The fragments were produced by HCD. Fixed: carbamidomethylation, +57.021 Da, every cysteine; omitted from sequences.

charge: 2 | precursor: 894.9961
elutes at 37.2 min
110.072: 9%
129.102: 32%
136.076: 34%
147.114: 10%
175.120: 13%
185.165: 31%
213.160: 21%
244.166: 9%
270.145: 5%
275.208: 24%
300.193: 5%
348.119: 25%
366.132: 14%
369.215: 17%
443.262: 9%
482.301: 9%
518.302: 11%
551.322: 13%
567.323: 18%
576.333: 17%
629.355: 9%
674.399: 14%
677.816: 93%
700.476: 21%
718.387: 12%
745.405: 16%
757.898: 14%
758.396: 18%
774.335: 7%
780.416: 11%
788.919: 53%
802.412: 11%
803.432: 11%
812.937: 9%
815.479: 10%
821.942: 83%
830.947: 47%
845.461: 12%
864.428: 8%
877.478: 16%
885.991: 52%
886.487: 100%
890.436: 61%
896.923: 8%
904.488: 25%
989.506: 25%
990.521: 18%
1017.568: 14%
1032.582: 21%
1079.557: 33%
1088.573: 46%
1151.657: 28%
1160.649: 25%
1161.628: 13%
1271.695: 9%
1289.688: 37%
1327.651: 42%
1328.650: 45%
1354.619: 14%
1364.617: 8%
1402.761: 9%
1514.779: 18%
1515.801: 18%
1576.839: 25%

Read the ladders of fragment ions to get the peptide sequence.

At charge 2+, a precursor m/z of 894.9961 gives a neutral mass of 1787.978 Da.

Series: y; read from: C-terminus; start: water plus a proton (19.018):
y1 147.114: +128.096 = K
y2 275.208: +128.094 = K
y4 518.302: +243.094 = a gap that could be D + Q, or E + N, or G + W
y5 674.399: +156.097 = R
y6 803.432: +129.033 = E
y7 904.488: +101.056 = T
y8 1032.582: +128.094 = K
y9 1160.649: +128.067 = Q
y10 1289.688: +129.039 = E
y11 1402.761: +113.073 = L/I
y13 1576.839: +174.078 = a gap consistent with S + S
How far from the last y ion to MH+? 212.15 = a gap that could be L/I + V

b ions, from the N-terminus, starting at a proton (1.007):
b2 213.160: +212.153 = a gap that could be L/I + V
b3 300.193: +87.033 = S
b ion 629.355: +329.162 = an open gap
b ion 1271.695: +642.340 = an open gap
b ion 1514.779: +243.084 = a gap that could be D + Q, or E + N, or G + W
What is left from the last b ion to MH+ less water: 256.20 = a gap consistent with K + K

From b 300.193, y 1402.761 and the neutral mass: 87.04 = S

What the steps support is {212.153}SSLEQKTER{243.084}KK; they leave the rest open. Any L could be I.

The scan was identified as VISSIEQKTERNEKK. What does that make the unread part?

- VI: calculated 212.152, observed 212.153
- NE: calculated 243.086, observed 243.084
Total: 1787.974 Da calculated, 1787.978 Da from the precursor.

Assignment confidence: confident, 99%
Interpreted peaks:
147.114,y1
275.208,y2
518.302,y4
674.399,y5
803.432,y6
904.488,y7
1032.582,y8
1160.649,y9
1289.688,y10
1402.761,y11
745.405,y12^2
1576.839,y13
788.919,y13^2
845.461,y14^2
213.160,b2
300.193,b3
629.355,b6
443.262,b8^2
1271.695,b11
1514.779,b13
757.898,b13^2
821.942,b14^2
129.102,y1-H2O
780.416,y13-NH3^2
369.215,b4-H2O
482.301,b5-H2O
812.937,b14-H2O^2
185.165,a2
885.991,p-H2O^2
886.487,p-NH3^2
758.396,b13^2 isotope